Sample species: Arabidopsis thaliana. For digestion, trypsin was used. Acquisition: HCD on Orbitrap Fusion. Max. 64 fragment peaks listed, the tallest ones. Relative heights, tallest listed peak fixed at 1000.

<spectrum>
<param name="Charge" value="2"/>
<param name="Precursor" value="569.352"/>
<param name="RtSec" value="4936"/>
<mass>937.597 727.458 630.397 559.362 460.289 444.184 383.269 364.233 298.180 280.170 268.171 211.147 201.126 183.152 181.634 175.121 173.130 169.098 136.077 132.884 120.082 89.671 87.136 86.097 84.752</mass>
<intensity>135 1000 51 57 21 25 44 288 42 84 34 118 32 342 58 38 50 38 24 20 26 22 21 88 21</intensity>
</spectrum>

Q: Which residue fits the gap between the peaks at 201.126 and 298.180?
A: The residue matching the gap of 97.054 is proline (P), residue mass 97.053.

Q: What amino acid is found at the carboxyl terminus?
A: Arginine, i.e. R.

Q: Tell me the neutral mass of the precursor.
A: Neutral mass = 2 × (m/z − 1.00728) = 1136.689 Da.

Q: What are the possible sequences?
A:
- LSPIPAVALTR (confidence 0.99)

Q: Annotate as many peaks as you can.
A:
- 86.097: immonium L/I
- 169.098: PA internal
- 173.130: a2+
- 175.121: y1+
- 183.152: PI-CO internal
- 201.126: b2+
- 211.147: PI internal
- 268.171: PAV internal
- 280.170: b3-H2O+
- 298.180: b3+
- 364.233: y7++
- 460.289: y4+
- 559.362: y5+
- 630.397: y6+
- 727.458: y7+
- 937.597: y9+

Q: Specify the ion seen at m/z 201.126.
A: The peak at m/z 201.126 is the ion b2+, which here means the first 2 residues (LS), charge 1+.

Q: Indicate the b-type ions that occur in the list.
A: b2 and b3.